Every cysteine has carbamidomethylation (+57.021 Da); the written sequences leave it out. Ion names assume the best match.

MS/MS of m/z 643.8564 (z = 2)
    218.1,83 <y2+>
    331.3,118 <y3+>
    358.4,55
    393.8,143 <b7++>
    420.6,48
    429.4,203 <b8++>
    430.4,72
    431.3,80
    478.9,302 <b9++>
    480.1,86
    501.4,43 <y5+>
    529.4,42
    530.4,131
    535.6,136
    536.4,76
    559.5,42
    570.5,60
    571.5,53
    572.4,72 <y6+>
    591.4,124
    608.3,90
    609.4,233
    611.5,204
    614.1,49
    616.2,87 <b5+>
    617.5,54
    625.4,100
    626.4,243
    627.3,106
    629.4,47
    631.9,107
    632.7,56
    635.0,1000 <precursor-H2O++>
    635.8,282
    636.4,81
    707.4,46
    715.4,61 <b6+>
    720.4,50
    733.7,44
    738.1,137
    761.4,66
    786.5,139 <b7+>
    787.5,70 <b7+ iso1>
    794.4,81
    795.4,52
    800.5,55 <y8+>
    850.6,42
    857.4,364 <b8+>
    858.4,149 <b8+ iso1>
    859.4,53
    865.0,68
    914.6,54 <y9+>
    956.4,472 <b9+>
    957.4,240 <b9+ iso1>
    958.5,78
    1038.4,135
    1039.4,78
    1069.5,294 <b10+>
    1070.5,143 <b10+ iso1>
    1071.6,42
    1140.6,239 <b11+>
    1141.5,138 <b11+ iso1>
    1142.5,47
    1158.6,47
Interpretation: RSENEVAAVLAK
Estimated confidence: 0.99
Molecular formula: C54H95N17O19; Explained intensity: 55%; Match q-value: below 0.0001

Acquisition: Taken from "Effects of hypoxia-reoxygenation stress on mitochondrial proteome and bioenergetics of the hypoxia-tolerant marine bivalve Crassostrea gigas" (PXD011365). The sample was prepared from Magallana gigas. Experimental condition: material: gill mitochondria; extract: phosphoprotein-enriched mitochondrial proteins. Enzyme used for proteolysis: trypsin. How were the ions fragmented? By CID. Low-resolution MS/MS; allow 0.5 m/z on fragment masses.